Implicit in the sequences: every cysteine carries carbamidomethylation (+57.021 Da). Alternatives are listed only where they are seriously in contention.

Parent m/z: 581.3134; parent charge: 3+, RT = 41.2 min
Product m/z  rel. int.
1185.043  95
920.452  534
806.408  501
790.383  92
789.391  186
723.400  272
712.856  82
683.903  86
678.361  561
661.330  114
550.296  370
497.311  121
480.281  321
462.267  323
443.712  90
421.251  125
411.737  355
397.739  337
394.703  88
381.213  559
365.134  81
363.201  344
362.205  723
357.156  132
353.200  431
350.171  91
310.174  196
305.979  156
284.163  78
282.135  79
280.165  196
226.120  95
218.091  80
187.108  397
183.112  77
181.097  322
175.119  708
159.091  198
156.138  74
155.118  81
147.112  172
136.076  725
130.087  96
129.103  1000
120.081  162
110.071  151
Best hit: (+26)-PGVTVKDVNQQEFVR
Conf.: 85%
Competing matches: other (15%)
Theoretical neutral mass: 1740.9159 Da; Precursor mass error: +1.4 ppm; Matched intensity: 60%; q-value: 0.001; Source protein: Small ribosomal subunit protein eS19 (RPS19, P39019); Protein positions: 2-16; Species: Homo sapiens; Neutral mass: 1740.918 Da; Stretches of unproven order: P1-G2, K6-D7, F13-V14
Identified fragments:
b7++	362.205
y1	175.119
y5	678.361
b4	381.213
y7	920.452
y6	806.408
b7-H2O++	353.200
y4	550.296
b8++	411.737
b4-H2O	363.201
b5-H2O	462.267
b2	181.097
b5	480.281
b7	723.400
b3	280.165
y6-NH3	789.391
imm. F	120.081
y3	421.251
b12++	661.330
y6-H2O++	394.703

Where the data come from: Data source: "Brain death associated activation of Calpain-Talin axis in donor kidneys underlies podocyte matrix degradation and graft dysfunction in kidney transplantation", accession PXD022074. Organism(s): Homo sapiens. Experimental condition: run type: fraction series; material: kidney cortex biopsy, pooled; fraction: gel slice 22. Protease for the digest: trypsin. Which instrument? Q Exactive HF.